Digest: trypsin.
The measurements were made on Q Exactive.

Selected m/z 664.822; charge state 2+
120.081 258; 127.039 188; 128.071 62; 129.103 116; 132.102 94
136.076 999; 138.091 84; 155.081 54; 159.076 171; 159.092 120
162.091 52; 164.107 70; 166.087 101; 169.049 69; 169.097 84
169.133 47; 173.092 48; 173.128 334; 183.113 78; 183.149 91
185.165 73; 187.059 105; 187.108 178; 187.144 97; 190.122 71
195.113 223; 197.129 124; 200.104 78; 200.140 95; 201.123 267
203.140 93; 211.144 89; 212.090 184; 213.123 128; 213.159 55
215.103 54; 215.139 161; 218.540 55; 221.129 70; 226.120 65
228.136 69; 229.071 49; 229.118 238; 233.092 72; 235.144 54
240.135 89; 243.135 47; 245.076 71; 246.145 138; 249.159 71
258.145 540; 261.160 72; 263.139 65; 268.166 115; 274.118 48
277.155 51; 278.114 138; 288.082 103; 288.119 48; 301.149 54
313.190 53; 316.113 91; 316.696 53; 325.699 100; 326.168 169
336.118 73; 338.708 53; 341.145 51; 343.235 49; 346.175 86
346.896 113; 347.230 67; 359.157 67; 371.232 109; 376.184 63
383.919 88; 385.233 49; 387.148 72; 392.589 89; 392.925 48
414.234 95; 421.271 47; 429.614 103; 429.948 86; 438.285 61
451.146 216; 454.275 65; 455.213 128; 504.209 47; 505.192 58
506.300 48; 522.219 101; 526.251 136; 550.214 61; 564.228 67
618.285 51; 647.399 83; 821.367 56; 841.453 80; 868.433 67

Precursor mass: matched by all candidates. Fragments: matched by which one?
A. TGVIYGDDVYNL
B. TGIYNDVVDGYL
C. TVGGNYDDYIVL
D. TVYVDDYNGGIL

The peptide is TGVIYGDDVYNL (A). The counts of b and y ions that match are 6 for A, 2 for B, 3 for C and 2 for D.

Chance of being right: 0.99
Assignments: 132.102 y1; 136.076 imm Y; 159.076 b2; 228.136 y2-H2O; 229.118 y2-NH3; 240.135 b3-H2O; 246.145 y2; 258.145 b3; 288.082 internal GDD; 336.118 internal YGD; 343.235 a4; 371.232 b4; 387.148 internal GDDV; 451.146 internal YGDD; 821.367 b8